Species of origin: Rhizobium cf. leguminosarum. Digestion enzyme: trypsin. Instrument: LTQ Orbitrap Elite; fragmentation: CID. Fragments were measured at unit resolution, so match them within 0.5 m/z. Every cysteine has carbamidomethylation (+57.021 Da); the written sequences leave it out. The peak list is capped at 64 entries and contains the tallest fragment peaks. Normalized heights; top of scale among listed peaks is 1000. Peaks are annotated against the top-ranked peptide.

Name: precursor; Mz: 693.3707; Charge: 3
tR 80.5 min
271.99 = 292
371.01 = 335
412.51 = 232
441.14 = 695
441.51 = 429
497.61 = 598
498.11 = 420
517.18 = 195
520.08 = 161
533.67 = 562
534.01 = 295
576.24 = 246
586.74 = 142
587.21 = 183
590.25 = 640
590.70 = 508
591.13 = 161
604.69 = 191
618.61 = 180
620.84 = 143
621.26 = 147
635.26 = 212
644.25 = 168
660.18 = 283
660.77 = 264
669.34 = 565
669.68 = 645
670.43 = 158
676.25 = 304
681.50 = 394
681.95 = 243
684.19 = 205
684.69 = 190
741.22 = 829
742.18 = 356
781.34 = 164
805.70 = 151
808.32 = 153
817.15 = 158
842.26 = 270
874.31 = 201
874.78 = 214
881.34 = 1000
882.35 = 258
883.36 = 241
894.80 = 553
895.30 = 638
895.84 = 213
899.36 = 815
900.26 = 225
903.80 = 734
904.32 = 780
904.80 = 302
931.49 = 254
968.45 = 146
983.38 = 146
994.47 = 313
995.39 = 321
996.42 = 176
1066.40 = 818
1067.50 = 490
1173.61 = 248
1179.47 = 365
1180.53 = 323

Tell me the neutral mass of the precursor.
2077.090 Da = 3 × (m/z − 1.00728).

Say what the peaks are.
[(271.99, "y2"), (371.01, "y3"), (741.22, "y7"), (842.26, "y8"), (899.36, "y9"), (676.25, "b6"), (995.39, "b9"), (1066.40, "b10"), (533.67, "b10^2+"), (1179.47, "b11"), (590.25, "b11^2+"), (618.61, "b12^2+"), (669.34, "b13^2+"), (904.32, "b18^2+"), (874.31, "y17-H2O^2+"), (660.18, "b13-H2O^2+"), (644.25, "y6 or y13^2+"), (742.18, "y7 iso1"), (900.26, "y9 iso1"), (996.42, "b9 iso1"), (1067.50, "b10 iso1"), (1180.53, "b11 iso1")]

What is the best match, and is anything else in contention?
AQIHILDGFAIGTPESGVPR (prob. 0.99)

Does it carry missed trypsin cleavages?
The peptide contains none.